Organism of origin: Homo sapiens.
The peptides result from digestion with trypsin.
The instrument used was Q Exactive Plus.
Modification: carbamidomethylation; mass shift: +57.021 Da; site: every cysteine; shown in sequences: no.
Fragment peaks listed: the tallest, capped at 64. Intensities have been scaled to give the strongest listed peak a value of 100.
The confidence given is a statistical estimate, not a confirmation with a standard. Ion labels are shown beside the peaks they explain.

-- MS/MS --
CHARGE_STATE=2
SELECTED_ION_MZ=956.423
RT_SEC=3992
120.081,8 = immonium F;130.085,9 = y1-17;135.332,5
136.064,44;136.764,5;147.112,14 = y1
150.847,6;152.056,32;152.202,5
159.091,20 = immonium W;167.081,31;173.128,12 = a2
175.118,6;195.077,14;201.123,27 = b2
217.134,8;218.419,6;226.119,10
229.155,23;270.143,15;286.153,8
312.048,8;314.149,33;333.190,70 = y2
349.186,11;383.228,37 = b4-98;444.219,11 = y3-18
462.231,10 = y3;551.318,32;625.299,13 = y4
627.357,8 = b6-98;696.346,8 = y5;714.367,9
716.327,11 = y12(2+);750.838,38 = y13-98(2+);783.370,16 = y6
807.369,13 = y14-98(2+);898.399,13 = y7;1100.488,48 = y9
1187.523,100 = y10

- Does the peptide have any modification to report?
  Yes, the peptide has phosphorylation on S4.

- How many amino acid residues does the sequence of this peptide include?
  Length: 16 residues.

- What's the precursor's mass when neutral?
  The value is 1910.831 Da, the product of (m/z − 1.00728) and 2.

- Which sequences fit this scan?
  ISLS(ph)PFSTTDSAYEWK
Confidence in the match: 99%

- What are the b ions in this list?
  b2.

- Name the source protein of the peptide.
  Endoribonuclease Dicer (DICER1, Q9UPY3), residues 1467 to 1482.